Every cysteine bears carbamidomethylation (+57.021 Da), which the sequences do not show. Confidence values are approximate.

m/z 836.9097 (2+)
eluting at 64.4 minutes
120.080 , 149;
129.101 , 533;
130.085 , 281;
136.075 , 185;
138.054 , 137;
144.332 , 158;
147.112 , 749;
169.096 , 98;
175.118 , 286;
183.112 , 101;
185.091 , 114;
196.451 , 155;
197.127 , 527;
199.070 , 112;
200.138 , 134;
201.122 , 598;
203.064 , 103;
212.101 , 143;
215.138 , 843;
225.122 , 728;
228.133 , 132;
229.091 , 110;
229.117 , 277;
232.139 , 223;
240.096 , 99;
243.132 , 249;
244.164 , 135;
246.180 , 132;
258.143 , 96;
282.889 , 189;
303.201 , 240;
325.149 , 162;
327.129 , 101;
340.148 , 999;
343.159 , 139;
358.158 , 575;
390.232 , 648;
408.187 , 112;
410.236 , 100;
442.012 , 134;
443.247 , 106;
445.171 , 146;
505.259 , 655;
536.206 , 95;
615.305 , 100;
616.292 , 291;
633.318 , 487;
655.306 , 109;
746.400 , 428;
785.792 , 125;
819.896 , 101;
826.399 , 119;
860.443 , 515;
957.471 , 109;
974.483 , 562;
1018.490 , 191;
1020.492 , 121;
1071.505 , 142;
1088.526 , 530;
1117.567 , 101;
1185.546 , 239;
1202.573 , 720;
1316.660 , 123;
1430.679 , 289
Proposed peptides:
1) ELDLNNNNLQDSGVK 70%
2) ELDLGGNNNLQDSGVK 30%
Different peptides fit this precursor.
Measured neutral mass: 1671.805 Da
Ion assignments for the first candidate: 340.148 is b3-H2O; 215.138 is a2; 147.112 is y1; 225.122 is b2-H2O; 1202.573 is y11; 505.259 is y5; 390.232 is y4; 201.122 is int(LD-CO); 358.158 is b3; 974.483 is y9; 129.101 is y1-H2O; 1088.526 is y10; 860.443 is y8; 633.318 is y6; 746.400 is y7; 616.292 is y6-NH3; 1430.679 is y13; 130.085 is y1-NH3; 229.117 is int(LD); 243.132 is b2; 303.201 is y3; 1185.546 is y11-NH3; 1071.505 is y10-NH3; 343.159 is int(DLN); 200.138 is int(LN-CO); 246.180 is y2; 228.133 is int(LN); 229.091 is int(NN); 203.064 is int(DS); 615.305 is y6-H2O

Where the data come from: Organism: Sparus aurata. Conditions of this sample: material: skin mucus; treatment: hypoxia. The protein sample was treated with trypsin for digestion. Recorded on Q Exactive.